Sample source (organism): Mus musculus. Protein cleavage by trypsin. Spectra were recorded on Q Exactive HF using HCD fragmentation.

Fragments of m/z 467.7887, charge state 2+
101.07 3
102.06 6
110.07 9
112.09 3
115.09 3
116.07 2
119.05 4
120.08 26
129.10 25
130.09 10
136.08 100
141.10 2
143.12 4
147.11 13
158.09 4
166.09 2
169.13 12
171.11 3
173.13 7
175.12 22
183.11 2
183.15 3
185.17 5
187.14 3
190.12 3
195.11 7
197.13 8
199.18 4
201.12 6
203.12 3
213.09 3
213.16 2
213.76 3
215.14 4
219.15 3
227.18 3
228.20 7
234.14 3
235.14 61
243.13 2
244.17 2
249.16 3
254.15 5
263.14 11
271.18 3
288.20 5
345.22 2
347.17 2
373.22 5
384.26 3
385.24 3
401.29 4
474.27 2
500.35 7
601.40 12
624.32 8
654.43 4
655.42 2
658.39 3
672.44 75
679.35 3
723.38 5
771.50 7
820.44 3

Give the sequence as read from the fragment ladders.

Precursor: m/z 467.7887; charge: 2+; neutral mass: 933.563 Da.

The y ladder begins at 19.018 (water plus a proton) and is read from the C-terminus:
y1 175.12: +156.10 = R
y2 288.20: +113.08 = L/I
y3 401.29: +113.09 = L/I
y4 500.35: +99.06 = V
y5 601.40: +101.05 = T
y6 672.44: +71.04 = A
y7 771.50: +99.06 = V
Subtract the last y ion from the whole peptide (MH+): 163.07 = Y

The peptide comes out as YVATVLLR, calculated mass 933.565 Da. The mass differences alone cannot distinguish L from I.

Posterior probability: 99%
Fragment assignments: {"175.12": "y1 +R", "288.20": "y2 +L", "401.29": "y3 +L", "500.35": "y4 +V", "601.40": "y5 +T", "672.44": "y6 +A", "771.50": "y7 +V", "263.14": "b2 +YV", "158.09": "y1-NH3", "271.18": "y2-NH3", "384.26": "y3-NH3", "654.43": "y6-H2O", "235.14": "a2", "143.12": "int(VA-CO)", "171.11": "int(VA)", "173.13": "int(TV-CO)", "183.11": "int(TV-H2O)", "185.17": "int(VL-CO)", "199.18": "int(LL-CO)", "201.12": "int(TV)", "213.16": "int(VL)", "227.18": "int(LL)", "385.24": "int(ATVL)", "112.09": "immonium R-NH3", "136.08": "immonium Y"}